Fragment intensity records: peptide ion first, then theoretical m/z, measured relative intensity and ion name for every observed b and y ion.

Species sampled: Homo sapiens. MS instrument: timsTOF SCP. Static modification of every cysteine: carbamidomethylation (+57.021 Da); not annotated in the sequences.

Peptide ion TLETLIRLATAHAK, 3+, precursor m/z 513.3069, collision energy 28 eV
215.139 16 b2
218.150 17 y2
344.182 9 b3
355.209 33 y3
356.211 8 y7++
426.246 18 y4
434.262 32 y8++
445.229 18 b4
490.804 25 y9++
527.294 28 y5
547.346 37 y10++
597.870 100 y11++
598.331 4 y6
662.391 91 y12++
711.415 12 y7
718.933 68 y13++
867.516 32 y8
1011.620 8 b9

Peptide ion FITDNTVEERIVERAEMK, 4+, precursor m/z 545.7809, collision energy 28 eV
278.153 100 y2
362.207 29 b3
630.840 40 y10++
695.361 56 y11++
744.896 25 y12++
763.377 22 y6
795.419 46 y13++
852.441 51 y14++
909.954 6 y15++
951.981 22 b16++
960.478 35 y16++

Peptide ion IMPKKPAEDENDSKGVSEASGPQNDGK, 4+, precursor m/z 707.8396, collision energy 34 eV
204.134 39 y2
329.661 45 y6++
433.204 16 y4
505.771 62 b9++
561.263 31 y5
627.313 44 b11++
658.315 100 y6
715.337 6 y7
802.369 21 y8
873.406 34 y9
1115.988 42 y22++

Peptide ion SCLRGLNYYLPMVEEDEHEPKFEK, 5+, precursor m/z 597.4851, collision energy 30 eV
248.070 71 b2
389.211 37 y6++
401.205 44 b7++
423.224 33 y3
482.737 100 b8++
522.261 36 y8++
551.319 27 y4
574.277 24 b5
620.811 38 b10++
644.296 49 y10++
648.372 54 y5
669.337 49 b11++
687.361 30 b6
708.818 50 y11++
758.352 50 y12++
777.414 21 y6
801.404 28 b7
823.872 42 y13++
872.398 55 y14++
964.467 43 b8
1127.530 31 b9

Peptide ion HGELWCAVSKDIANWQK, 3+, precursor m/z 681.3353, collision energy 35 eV
195.088 59 b2
275.171 30 y2
324.130 100 b3
380.211 64 y6++
392.166 51 b6++
427.684 41 b7++
437.214 49 b4
461.251 17 y3
477.219 34 b8++
501.772 57 y8++
545.288 37 y9++
575.294 88 y4
623.294 76 b5
630.341 16 y11++
642.296 44 b11++
646.331 66 y5
698.838 51 b12++
710.356 52 y12++
759.415 29 y6
783.324 31 b6
791.378 63 b14++
803.396 51 y13++
854.361 29 b7
859.938 7 y14++
874.442 38 y7
884.417 39 b15++
924.459 86 y15++
948.447 39 b16++
952.970 34 y16++
953.430 39 b8
1002.537 15 y8
1040.462 27 b9
1089.569 17 y9
1188.637 34 y10

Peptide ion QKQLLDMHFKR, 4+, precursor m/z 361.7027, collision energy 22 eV
294.174 87 y4++
385.219 38 b3
417.208 93 y6++
450.282 100 y3
473.750 90 y7++
587.341 71 y4
718.382 38 y5
833.409 71 y6
946.493 56 y7

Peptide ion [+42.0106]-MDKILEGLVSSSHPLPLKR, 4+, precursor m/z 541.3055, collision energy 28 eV
474.293 57 y8++
513.351 53 y4
530.264 17 b4
561.325 58 y10++
610.859 81 y11++
667.401 58 y12++
695.912 100 y13++
723.488 58 y6
772.391 21 b6
829.412 42 b7
1121.643 33 y10

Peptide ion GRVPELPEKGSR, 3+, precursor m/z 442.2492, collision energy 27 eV
214.130 19 b2
262.151 24 y2
270.150 27 b5++
313.198 22 b3
319.172 69 y3
337.185 21 y6++
447.267 30 y4
539.294 100 b5
556.309 31 y10++
576.310 27 y5
634.359 30 y11++
652.378 42 b6
673.363 51 y6
786.447 14 y7
878.473 15 b8